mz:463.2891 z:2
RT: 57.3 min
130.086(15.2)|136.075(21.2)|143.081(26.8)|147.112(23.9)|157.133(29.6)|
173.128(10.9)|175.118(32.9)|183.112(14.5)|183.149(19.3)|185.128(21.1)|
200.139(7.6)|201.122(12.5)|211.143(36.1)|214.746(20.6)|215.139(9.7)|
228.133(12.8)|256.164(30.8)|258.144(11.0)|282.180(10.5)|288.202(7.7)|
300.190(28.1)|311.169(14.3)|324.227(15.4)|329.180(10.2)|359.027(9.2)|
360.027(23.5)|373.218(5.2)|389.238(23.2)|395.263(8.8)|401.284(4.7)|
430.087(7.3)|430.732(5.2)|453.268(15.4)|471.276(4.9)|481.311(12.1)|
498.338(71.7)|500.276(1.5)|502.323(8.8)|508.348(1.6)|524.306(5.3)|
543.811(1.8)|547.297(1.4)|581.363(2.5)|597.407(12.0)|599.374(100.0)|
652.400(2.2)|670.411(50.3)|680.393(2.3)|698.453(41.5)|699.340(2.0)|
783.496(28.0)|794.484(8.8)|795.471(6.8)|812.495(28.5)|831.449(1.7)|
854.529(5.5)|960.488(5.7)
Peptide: AALAPLLEK
Match confidence: 0.99
Mass error: -0.8 ppm | Bonds covered: 7 of 8 | Observed mass: 924.564 Da
Assignments:
* 130.086 = y1-NH3
* 143.081 = b2
* 147.112 = y1
* 256.164 = b3
* 258.144 = y2-H2O
* 282.180 = int. LAP
* 300.190 = y5++
* 324.227 = int. PLL
* 389.238 = y3
* 395.263 = int. LAPL
* 453.268 = int. PLLE
* 502.323 = y4
* 581.363 = y5-H2O
* 599.374 = y5
* 652.400 = y6-H2O
* 670.411 = y6
* 783.496 = y7
* 854.529 = y8

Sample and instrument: Enzyme used for proteolysis: trypsin. The experiment used Q Exactive as its mass spectrometer.